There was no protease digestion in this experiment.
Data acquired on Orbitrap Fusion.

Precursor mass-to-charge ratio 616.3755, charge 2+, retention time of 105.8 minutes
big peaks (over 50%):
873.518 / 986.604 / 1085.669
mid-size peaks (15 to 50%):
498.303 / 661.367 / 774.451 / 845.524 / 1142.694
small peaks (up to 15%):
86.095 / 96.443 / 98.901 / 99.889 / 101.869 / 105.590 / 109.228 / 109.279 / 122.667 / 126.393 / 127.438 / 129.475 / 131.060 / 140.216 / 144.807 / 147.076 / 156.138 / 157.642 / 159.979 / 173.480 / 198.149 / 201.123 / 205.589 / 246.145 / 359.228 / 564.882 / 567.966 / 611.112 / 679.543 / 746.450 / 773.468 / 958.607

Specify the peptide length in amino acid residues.
Peptide length = 11 residues.

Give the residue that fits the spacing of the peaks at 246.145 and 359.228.
The match is leucine or isoleucine (L/I): gap 113.083, residue mass 113.084.

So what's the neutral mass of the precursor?
The neutral mass is 1230.736 Da, from (m/z − 1.00728) × 2.

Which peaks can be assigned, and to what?
y2	147.076
y3	246.145
y4	359.228
b4	498.303
b5	661.367
b6	774.451
b7	873.518
b8	986.604
b9	1085.669
b10	1142.694
a7	845.524
a8	958.607
immonium L/I	86.095

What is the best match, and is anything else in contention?
RLLDYLVIVGA [confident, 99%]

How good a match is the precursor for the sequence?
Error in ppm: +2.3 (calculated m/z 616.3741).